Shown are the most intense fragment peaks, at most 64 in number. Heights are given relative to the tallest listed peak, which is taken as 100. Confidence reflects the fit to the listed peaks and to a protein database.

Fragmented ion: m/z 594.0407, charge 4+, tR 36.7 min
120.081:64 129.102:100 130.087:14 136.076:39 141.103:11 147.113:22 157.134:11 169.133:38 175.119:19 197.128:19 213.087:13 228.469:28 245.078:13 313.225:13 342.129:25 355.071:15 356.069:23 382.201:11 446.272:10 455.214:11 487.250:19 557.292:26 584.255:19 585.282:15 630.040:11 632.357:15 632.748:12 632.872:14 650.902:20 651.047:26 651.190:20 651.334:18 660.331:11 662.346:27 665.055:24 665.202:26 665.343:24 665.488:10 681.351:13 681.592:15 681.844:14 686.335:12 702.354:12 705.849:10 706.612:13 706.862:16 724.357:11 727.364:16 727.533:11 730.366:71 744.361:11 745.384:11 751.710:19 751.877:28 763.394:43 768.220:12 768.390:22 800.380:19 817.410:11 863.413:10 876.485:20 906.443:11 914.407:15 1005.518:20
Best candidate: KAIEDEGGNPDEIEITSEGNKK
Posterior probability: 99%
Modifications: none; Chemical formula: C98H161N27O41; Bonds covered: 12 of 21; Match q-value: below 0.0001; From protein: Scaffold attachment factor B1 (SAFB, Q15424); Measured neutral mass: 2372.134 Da
Interpreted peaks:
120.081 64 unknown
129.102 100 y1-H2O
130.087 14 y1-NH3
136.076 39 unknown
141.103 11 unknown
147.113 22 y1
157.134 11 unknown
169.133 38 unknown
175.119 19 unknown
197.128 19 unknown
213.087 13 unknown
228.469 28 unknown
245.078 13 unknown
313.225 13 b3
342.129 25 int. PDE
355.071 15 unknown
356.069 23 unknown
382.201 11 y7++
446.272 10 y4
455.214 11 int. PDEI
487.250 19 y13+++
557.292 26 b5
584.255 19 int. PDEIE
585.282 15 unknown
630.040 11 unknown
632.357 15 unknown
632.748 12 unknown
632.872 14 unknown
650.902 20 unknown
651.047 26 unknown
651.190 20 unknown
651.334 18 unknown
660.331 11 unknown
662.346 27 y6
665.055 24 unknown
665.202 26 unknown
665.343 24 unknown
665.488 10 unknown
681.351 13 unknown
681.592 15 unknown
681.844 14 y12++
686.335 12 b6
702.354 12 unknown
705.849 10 unknown
706.612 13 unknown
706.862 16 unknown
724.357 11 unknown
727.364 16 unknown
727.533 11 unknown
730.366 71 y13++
744.361 11 unknown
745.384 11 y7-H2O
751.710 19 unknown
751.877 28 unknown
763.394 43 y7
768.220 12 unknown
768.390 22 unknown
800.380 19 b8
817.410 11 unknown
863.413 10 unknown
876.485 20 y8
906.443 11 unknown
914.407 15 unknown
1005.518 20 y9

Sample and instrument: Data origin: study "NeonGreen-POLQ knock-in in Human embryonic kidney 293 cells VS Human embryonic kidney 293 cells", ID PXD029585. Biological source: Homo sapiens. The sample: strain: HEK-293T; material: nuclear extract; extract: mNeonGreen-Trap immunoprecipitation. The proteins were cleaved with trypsin. Measured on Orbitrap Exploris 480 (HCD).